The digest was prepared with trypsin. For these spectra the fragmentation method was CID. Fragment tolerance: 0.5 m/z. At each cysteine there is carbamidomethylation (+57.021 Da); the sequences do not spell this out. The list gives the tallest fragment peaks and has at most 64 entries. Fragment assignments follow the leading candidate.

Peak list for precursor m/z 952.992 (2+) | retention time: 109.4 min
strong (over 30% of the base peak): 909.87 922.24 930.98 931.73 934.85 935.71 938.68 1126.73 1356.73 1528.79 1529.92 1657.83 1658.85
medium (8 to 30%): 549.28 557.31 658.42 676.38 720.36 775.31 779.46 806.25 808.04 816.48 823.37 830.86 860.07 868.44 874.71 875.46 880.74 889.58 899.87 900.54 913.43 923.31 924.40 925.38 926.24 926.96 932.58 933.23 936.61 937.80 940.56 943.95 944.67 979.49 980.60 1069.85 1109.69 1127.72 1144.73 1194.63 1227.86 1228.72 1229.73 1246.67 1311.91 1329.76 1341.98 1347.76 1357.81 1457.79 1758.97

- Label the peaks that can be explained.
  549.28 y5, 779.46 y7 +TE, 1528.79 y13, 924.40 y16++ +VGY, 816.48 b8, 979.49 b9 +Y, 1126.73 b10 +F, 1356.73 b12 +TE, 1457.79 b13 +T, 1657.83 b15 +AE, 1758.97 b16 +T, 943.95 precursor-H2O++, 1127.72 b10 M+1, 1357.81 b12 M+1, 1529.92 y13 M+1, 1658.85 b15 M+1

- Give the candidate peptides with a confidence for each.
  GVGYGILRYFTETAETK
Confidence: 0.99

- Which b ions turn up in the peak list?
  b8, b9, b10, b12, b13, b15 and b16.

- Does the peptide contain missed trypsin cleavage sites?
  1 found, after R8.